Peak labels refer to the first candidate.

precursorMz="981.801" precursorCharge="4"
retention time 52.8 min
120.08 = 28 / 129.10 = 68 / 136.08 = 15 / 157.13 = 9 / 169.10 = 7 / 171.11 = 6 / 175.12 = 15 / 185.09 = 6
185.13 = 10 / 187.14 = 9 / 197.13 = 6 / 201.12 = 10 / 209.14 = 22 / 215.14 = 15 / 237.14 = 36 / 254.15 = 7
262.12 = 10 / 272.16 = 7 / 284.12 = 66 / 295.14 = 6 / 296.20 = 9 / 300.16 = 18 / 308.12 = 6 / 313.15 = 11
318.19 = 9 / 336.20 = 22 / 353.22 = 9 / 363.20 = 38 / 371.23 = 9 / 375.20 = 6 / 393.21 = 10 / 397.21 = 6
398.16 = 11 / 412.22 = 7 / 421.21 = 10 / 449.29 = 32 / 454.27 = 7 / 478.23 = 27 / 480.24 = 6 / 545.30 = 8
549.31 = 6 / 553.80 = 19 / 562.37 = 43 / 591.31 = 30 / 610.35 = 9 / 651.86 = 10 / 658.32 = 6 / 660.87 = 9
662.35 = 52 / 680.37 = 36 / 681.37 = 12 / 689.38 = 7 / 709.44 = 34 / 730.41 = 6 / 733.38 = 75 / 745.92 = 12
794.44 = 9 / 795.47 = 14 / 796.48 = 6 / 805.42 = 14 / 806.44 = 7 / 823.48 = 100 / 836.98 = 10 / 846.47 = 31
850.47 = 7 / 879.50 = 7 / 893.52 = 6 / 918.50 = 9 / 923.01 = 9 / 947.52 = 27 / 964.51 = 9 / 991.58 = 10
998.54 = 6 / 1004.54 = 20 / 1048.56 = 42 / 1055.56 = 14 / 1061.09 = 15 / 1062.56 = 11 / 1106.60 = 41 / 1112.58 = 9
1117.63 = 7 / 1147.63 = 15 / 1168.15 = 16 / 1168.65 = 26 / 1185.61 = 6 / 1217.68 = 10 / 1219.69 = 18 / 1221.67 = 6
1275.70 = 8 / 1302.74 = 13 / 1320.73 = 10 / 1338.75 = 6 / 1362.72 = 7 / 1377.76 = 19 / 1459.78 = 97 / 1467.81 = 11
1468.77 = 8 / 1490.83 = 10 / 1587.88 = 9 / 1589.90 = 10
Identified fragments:
y(1) +R	175.12
y(3) +ST	363.20
y(4) +D	478.23
y(5) +L	591.31
y(6) +A	662.35
y(7) +A	733.38
y(8) +L	846.47
y(9) +T	947.52
y(23)++	1217.68
y(25)++ +GL	1302.74
b(4)	449.29
b(5) +I	562.37
b(6) +F	709.44
b(7) +N	823.48
b(9) +PA	991.58
b(10) +D	1106.60
b(10)++	553.80
b(11) +I	1219.69
b(12) +T	1320.73
b(12)++	660.87
b(13) +G	1377.76
b(13)++	689.38
b(14) +L	1490.83
b(14)++	745.92
b(12)-H2O++	651.86
b(13)-H2O++	680.37
b(30)-NH3++	1587.88
internal LA-CO	157.13
internal PA	169.10
internal GL	171.11
internal PS	185.09
internal LA	185.13
internal IT-CO	187.14
internal IT-H2O	197.13
internal IT	215.14
internal ITG-H2O	254.15
internal FN	262.12
internal ITG	272.16
internal PAD	284.12
internal PSQ-H2O	295.14
internal ADI	300.16
internal YSG	308.12
internal PSQ	313.15
internal IFN	375.20
internal PADI	397.21
internal NPAD	398.16
internal PSQV	412.22
internal LYSG	421.21
immonium F	120.08
immonium Y	136.08
Proposed sequence: HIVVIFNPADITGLITLLYSGLKPSQVSTLAALDSTR [0.98]
Modified residues: none | Formula: C179H295N45O53 | Monoisotopic mass: 3923.1772 Da | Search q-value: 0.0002 | Observed mass: 3923.175 Da | Residues the ladder does not order: H1-V4, P8-A9, I15-S28, S35-T36

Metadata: Protease used: trypsin. Which instrument and fragmentation? Q Exactive HF and HCD.